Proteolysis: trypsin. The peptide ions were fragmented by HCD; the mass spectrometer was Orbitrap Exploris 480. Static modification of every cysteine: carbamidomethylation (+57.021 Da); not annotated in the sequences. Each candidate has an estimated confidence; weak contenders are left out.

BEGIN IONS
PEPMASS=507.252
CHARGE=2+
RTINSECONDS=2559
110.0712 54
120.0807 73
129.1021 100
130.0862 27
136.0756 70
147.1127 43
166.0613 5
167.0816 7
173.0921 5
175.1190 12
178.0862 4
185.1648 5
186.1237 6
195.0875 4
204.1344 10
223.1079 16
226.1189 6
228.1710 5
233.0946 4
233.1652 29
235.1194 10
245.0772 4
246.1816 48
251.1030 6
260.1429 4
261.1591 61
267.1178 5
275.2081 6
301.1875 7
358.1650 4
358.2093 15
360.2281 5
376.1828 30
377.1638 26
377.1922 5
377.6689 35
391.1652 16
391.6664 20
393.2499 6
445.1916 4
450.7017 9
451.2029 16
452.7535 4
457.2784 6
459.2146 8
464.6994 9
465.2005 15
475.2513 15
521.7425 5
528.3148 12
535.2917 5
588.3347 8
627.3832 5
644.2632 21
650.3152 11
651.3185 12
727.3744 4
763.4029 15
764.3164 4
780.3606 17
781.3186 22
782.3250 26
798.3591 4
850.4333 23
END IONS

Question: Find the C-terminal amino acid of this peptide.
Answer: Lysine, symbol K.

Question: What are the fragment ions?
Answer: 147.1127 (y(1)) | 275.2081 (y(2)) | 535.2917 (y(4)) | 650.3152 (y(5)) | 763.4029 (y(6)) | 850.4333 (y(7)) | 251.1030 (b(2)) | 129.1021 (y(1)-H2O) | 130.0862 (y(1)-NH3) | 233.0946 (b(2)-H2O) | 223.1079 (a(2)) | 445.1916 (internal-SLDE) | 136.0756 (Y immonium)

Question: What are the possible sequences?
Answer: YSLDEMKK (prob. 99%)

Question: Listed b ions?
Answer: b2.

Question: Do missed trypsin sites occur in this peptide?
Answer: Count: 1. Location: after K7.

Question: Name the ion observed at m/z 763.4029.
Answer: The identity of the m/z 763.4029 peak is y(6): the last 6 residues (LDEMKK), charge 1+.

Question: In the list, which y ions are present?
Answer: y1, y2, y4, y5, y6 and y7.